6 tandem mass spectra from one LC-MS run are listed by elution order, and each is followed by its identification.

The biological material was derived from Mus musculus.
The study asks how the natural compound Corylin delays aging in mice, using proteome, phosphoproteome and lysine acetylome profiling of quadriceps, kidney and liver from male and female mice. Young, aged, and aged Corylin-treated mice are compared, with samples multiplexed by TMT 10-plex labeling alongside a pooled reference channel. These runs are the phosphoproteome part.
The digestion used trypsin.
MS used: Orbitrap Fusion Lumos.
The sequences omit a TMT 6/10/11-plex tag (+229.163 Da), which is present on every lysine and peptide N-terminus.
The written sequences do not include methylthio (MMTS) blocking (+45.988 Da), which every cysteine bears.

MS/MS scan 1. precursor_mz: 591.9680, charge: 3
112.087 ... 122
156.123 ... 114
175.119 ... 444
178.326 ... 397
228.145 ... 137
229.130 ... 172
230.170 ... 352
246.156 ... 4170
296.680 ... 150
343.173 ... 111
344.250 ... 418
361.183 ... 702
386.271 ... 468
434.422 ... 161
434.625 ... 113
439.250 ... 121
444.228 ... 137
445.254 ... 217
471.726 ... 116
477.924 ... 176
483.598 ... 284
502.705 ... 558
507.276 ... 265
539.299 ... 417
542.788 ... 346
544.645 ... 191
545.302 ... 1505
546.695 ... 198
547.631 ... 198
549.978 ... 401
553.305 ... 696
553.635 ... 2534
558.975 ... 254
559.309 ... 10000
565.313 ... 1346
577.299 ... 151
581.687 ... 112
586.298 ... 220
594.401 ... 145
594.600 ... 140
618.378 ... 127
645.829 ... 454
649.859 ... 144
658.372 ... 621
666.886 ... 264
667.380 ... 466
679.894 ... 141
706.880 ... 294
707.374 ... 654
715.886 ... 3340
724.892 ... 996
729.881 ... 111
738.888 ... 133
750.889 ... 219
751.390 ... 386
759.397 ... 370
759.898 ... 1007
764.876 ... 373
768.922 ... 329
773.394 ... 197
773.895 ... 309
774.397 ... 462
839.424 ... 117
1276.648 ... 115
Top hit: RHS[Phospho]GHKGDDAR, probability 0.99
PTMs: phosphorylation on S3 | Calculated monoisotopic mass: 1772.8837 Da | Explained intensity: 55% | Bonds covered: 5 of 10
Peak assignments: 112.087 is imm R-NH3; 175.119 is y1; 228.145 is y2-H2O; 229.130 is y2-NH3; 230.170 is cleaved tag; 246.156 is y2; 296.680 is b3-H3PO4²⁺; 343.173 is y3-H2O; 361.183 is y3; 386.271 is b1; 542.788 is y8²⁺; 559.309 is precursor-H3PO4³⁺; 577.299 is y9-H3PO4²⁺; 586.298 is precursor-NH3³⁺; 645.829 is y10-H3PO4²⁺; 658.372 is b8-H3PO4²⁺; 715.886 is b9-H3PO4²⁺; 764.876 is b9²⁺

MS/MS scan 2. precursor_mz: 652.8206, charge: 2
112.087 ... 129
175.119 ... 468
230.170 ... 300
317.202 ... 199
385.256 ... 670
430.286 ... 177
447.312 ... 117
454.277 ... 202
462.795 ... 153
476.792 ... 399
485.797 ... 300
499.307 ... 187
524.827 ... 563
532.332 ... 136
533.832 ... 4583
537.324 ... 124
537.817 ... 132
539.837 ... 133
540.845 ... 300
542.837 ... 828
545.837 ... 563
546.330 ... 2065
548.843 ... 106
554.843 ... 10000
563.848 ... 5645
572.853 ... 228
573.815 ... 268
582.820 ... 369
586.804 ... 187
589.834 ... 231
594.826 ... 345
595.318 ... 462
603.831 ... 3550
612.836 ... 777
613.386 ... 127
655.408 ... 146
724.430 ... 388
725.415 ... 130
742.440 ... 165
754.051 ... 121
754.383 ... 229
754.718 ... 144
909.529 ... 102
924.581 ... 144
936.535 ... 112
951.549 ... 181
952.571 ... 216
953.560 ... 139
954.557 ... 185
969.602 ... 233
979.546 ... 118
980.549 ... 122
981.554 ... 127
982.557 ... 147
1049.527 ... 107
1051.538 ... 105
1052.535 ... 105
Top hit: SLS[Phospho]RS[Phospho]PIR, probability 0.90
PTMs: phosphorylation on S3 and phosphorylation on S5 | Calculated monoisotopic mass: 1303.6254 Da | Explained intensity: 16% | Bonds covered: 4 of 7
Peak assignments: 112.087 is imm R-NH3; 175.119 is y1; 230.170 is cleaved tag; 317.202 is b1; 385.256 is y3; 430.286 is b2; 454.277 is y4-H3PO4; 499.307 is b3-H3PO4; 603.831 is precursor-H3PO4²⁺; 655.408 is b4-H3PO4

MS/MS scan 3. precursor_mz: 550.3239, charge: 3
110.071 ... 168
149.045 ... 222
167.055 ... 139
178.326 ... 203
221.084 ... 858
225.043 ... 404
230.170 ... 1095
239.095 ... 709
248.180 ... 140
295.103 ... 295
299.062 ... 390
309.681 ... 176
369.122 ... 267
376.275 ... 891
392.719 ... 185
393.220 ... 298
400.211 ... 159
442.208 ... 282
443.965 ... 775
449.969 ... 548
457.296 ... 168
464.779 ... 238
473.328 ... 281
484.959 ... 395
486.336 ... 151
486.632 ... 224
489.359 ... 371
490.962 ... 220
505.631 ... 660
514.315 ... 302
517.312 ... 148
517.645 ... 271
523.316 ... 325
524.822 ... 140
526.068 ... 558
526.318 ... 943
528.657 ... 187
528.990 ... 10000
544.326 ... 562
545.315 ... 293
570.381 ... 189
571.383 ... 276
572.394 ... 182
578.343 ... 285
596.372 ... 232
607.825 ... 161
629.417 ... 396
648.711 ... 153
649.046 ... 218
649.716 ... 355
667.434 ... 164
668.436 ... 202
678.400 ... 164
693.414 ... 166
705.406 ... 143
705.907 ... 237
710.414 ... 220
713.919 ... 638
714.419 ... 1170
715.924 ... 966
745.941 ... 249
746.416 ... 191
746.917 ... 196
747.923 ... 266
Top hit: NLRNTQGM[Oxidation]LK, probability 0.90
PTMs: oxidation on M8 | Calculated monoisotopic mass: 1647.9496 Da | Explained intensity: 45% | Bonds covered: 4 of 9
Peak assignments: 230.170 is cleaved tag; 376.275 is y1; 457.296 is b2; 489.359 is y2; 528.990 is precursor-CH4SO³⁺; 544.326 is precursor-H2O³⁺; 572.394 is y3-CH4SO; 596.372 is b3-NH3; 629.417 is y4-CH4SO; 693.414 is y4; 710.414 is b4-NH3

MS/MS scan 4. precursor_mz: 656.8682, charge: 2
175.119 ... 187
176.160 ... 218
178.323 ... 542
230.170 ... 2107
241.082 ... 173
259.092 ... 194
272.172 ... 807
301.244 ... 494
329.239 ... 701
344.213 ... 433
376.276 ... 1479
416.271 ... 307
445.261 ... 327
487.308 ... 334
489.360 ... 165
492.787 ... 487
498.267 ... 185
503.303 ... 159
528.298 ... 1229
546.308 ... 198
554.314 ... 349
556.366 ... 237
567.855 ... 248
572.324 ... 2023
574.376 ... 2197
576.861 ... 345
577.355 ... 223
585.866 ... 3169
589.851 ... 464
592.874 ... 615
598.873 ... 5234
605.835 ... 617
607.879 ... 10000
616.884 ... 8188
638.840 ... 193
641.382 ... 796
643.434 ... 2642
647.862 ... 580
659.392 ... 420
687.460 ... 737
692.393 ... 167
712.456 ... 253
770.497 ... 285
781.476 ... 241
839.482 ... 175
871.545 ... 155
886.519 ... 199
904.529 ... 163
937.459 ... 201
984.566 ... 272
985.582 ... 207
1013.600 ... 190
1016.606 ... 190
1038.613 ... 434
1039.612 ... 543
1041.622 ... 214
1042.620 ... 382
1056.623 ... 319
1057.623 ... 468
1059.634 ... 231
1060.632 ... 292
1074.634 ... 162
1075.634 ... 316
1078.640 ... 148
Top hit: VSSS[Phospho]PGIK, probability 0.90 or NTT[Phospho]IPTK, probability 0.05
More than one sequence is compatible with the scan.
PTMs: phosphorylation on S4 | Calculated monoisotopic mass: 1311.7205 Da | Explained intensity: 38% | Bonds covered: 6 of 7
Peak assignments for the first candidate: 230.170 is cleaved tag; 301.244 is a1; 329.239 is b1; 376.276 is y1; 416.271 is b2; 489.360 is y2; 503.303 is b3; 572.324 is b4-H3PO4; 607.879 is precursor-H3PO4²⁺; 643.434 is y4; 647.862 is precursor-H2O²⁺; 712.456 is y5-H3PO4; 839.482 is b7-H3PO4; 886.519 is y7-H3PO4; 937.459 is b7

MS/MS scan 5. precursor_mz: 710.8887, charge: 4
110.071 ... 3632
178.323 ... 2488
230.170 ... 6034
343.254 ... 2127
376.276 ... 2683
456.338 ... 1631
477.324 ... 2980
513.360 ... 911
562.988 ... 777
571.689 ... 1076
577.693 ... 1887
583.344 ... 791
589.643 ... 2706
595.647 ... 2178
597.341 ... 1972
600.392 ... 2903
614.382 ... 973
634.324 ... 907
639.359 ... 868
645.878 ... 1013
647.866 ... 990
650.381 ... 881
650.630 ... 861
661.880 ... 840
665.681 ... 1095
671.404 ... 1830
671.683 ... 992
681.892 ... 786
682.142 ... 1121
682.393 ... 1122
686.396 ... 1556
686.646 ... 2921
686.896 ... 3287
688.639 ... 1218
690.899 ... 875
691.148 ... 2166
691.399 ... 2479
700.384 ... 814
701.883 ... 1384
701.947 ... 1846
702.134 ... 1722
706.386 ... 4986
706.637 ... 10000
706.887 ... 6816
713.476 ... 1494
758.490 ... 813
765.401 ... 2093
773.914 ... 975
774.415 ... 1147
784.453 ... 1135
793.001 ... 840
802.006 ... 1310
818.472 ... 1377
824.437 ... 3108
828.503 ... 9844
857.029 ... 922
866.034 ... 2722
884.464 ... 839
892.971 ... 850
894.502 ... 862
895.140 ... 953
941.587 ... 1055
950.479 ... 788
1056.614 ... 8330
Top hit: LLGSIDIDHTQY[Phospho]KFGHTK, probability 0.99
PTMs: phosphorylation on Y12 | Calculated monoisotopic mass: 2839.5242 Da | Explained intensity: 69% | Bonds covered: 15 of 17
Peak assignments: 110.071 is imm H; 230.170 is cleaved tag; 343.254 is b1; 376.276 is y1; 456.338 is b2; 477.324 is y2; 513.360 is b3; 595.647 is y10³⁺; 597.341 is b9²⁺; 600.392 is b4; 614.382 is y3; 647.866 is b10²⁺; 671.404 is y4; 671.683 is y12³⁺; 686.396 is precursor-H3PO4⁴⁺; 686.646 is precursor-H3PO4⁴⁺+i; 686.896 is precursor-H3PO4⁴⁺+2i; 706.386 is precursor-H2O⁴⁺; 706.637 is precursor-NH3⁴⁺; 706.887 is precursor-NH3⁴⁺+i; 713.476 is b5; 765.401 is y8-NH3²⁺; 773.914 is y8²⁺; 774.415 is y8²⁺+i; 818.472 is y5; 824.437 is y9²⁺; 828.503 is b6; 892.971 is y10²⁺; 941.587 is b7; 950.479 is y11²⁺; 1056.614 is b8

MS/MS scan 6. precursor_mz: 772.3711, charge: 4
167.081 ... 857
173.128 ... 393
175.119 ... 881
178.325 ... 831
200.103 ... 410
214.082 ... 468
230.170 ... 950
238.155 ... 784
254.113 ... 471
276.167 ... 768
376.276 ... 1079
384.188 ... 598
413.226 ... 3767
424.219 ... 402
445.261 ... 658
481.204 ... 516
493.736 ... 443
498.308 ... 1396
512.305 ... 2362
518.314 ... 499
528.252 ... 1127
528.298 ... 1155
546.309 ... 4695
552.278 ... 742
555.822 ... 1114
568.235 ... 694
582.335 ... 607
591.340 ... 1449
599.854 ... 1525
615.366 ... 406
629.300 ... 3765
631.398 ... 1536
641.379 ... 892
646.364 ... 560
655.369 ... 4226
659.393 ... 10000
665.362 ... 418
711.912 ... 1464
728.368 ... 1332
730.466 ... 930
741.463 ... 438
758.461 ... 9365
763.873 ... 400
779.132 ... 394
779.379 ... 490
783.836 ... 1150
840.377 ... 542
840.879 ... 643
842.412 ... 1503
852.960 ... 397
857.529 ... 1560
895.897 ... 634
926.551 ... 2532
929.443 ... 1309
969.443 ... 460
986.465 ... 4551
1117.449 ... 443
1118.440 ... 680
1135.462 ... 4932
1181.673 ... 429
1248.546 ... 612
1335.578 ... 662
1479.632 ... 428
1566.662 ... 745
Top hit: GASTLVVS[Phospho]PSAQLSGSSLCGSNVTDHTR, probability 0.98
PTMs: phosphorylation on S8 | Calculated monoisotopic mass: 3085.4413 Da | Explained intensity: 74% | Bonds covered: 20 of 27
Peak assignments: 175.119 is y1; 200.103 is internal-AQ; 230.170 is cleaved tag; 276.167 is y2; 384.188 is internal-PSAQ; 413.226 is y3; 445.261 is b3; 493.736 is y9²⁺; 518.314 is a4; 528.252 is y4; 528.298 is b4-H2O; 546.309 is b4; 568.235 is y10²⁺; 629.300 is y5; 631.398 is a5; 641.379 is b5-H2O; 659.393 is b5; 728.368 is y6; 730.466 is a6; 758.461 is b6; 783.836 is y15²⁺; 840.377 is y16²⁺; 840.879 is y16²⁺+i; 842.412 is y7; 857.529 is b7; 895.897 is y17-NH3²⁺; 926.551 is b8-H3PO4; 929.443 is y8; 969.443 is y9-NH3; 986.465 is y9; 1117.449 is y10-H2O; 1118.440 is y10-NH3; 1135.462 is y10; 1181.673 is b11-H3PO4; 1248.546 is y11; 1335.578 is y12; 1479.632 is y14; 1566.662 is y15